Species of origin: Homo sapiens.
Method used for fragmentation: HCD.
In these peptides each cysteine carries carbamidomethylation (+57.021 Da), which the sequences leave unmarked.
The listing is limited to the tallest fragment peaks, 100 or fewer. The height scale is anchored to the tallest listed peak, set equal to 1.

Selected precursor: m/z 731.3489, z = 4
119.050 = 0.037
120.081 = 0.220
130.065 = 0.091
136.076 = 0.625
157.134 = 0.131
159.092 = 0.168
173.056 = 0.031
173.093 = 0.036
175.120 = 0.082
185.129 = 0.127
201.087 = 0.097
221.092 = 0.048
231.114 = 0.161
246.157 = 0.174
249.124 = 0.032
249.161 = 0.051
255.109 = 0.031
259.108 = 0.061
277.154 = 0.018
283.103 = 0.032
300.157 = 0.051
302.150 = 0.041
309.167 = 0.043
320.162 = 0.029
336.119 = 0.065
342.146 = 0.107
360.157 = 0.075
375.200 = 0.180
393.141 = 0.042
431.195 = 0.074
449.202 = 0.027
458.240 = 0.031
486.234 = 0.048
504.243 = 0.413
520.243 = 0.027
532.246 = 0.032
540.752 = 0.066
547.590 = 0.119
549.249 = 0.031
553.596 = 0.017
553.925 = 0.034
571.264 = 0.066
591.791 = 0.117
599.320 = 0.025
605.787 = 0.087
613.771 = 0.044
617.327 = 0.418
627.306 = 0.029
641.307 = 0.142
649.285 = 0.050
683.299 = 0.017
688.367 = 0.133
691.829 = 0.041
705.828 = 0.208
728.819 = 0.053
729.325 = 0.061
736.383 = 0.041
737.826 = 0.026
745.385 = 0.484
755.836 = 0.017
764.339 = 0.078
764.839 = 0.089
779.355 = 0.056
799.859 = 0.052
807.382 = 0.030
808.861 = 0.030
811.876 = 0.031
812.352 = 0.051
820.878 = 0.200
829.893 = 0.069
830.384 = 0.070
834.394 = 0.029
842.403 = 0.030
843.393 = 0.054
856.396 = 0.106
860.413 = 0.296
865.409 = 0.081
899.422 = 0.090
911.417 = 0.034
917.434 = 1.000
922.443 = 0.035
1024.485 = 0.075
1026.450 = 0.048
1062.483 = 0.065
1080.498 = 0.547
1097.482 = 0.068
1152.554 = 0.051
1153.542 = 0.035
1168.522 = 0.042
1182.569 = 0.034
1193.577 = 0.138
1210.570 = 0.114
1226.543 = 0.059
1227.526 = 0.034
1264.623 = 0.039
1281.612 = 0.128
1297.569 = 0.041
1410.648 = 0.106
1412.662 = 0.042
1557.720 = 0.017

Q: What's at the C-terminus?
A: Arginine [R].

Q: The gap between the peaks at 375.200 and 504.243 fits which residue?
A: Here the gap is 129.043, a match for glutamate (E) with its residue mass of 129.043.

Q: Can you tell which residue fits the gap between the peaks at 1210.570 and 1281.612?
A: The step is 71.042; alanine (A) has residue mass 71.037 and matches it.

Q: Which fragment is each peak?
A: 120.081 (imm F) | 136.076 (imm Y) | 157.134 (a2) | 159.092 (imm W) | 173.056 (internal GD) | 173.093 (internal TA) | 175.120 (y1) | 185.129 (b2) | 201.087 (internal AE) | 221.092 (internal YG) | 231.114 (internal FT-H2O) | 246.157 (y2) | 249.124 (internal FT) | 249.161 (internal LY-CO) | 277.154 (internal LY) | 300.157 (b3) | 302.150 (internal FTA-H2O) | 309.167 (y5++) | 320.162 (internal FTA) | 336.119 (internal YGD) | 375.200 (y3) | 393.141 (internal YGDG) | 449.202 (internal AEFT) | 458.240 (a4) | 486.234 (b4) | 504.243 (y4) | 540.752 (y10++) | 599.320 (b5) | 605.787 (b11++) | 617.327 (y5) | 641.307 (b12++) | 688.367 (y6) | 705.828 (b13++) | 736.383 (b6) | 745.385 (y7) | 779.355 (b14++) | 820.878 (b15-H2O++) | 829.893 (b15++) | 842.403 (y8-H2O) | 843.393 (y8-NH3) | 856.396 (b16-H2O++) | 860.413 (y8) | 865.409 (b16++) | 899.422 (y9-H2O) | 917.434 (y9) | 1024.485 (b10) | 1062.483 (y10-H2O) | 1080.498 (y10) | 1153.542 (b22++) | 1182.569 (a11) | 1193.577 (y11) | 1210.570 (b11) | 1264.623 (y12) | 1281.612 (b12) | 1410.648 (b13) | 1557.720 (b14)

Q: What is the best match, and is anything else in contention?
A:
- LADWIHSSGGWAEFTALYGDGALEEAR (99%)